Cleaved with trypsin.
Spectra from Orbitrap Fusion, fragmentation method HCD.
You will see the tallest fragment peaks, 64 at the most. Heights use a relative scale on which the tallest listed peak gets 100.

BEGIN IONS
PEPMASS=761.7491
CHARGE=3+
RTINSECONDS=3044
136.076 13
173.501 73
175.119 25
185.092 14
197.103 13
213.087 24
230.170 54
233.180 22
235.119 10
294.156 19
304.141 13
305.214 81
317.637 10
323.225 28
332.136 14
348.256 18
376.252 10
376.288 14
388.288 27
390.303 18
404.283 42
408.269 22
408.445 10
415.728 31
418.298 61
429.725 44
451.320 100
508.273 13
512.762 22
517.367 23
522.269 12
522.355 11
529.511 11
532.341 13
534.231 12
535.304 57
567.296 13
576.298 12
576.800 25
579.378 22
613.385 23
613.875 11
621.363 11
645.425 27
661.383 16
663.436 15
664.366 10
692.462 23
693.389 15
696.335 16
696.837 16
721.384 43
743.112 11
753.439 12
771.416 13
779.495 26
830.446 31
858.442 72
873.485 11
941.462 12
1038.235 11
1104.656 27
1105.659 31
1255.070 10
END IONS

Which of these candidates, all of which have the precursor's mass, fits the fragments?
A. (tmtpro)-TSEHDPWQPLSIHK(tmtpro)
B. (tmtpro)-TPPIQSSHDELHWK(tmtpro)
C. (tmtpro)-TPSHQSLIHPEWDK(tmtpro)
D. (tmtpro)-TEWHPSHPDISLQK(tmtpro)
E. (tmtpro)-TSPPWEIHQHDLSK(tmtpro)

Result: D, (tmtpro)-TEWHPSHPDISLQK(tmtpro). A count of matched b and y ions gives 1 for A, 1 for B, 1 for C, 11 for D and 2 for E.

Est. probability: 99%
Assignments:
305.214 → cleaved tag
429.725 → b4 2+
451.320 → y1
512.762 → b6-H2O 2+
534.231 → int PSHPD
535.304 → b2
579.378 → y2
621.363 → y8 2+
692.462 → y3
693.389 → a3
696.335 → b9 2+
696.837 → b9 2+ isotope
721.384 → b3
779.495 → y4
830.446 → a4
858.442 → b4
1104.656 → y7
1105.659 → y7 isotope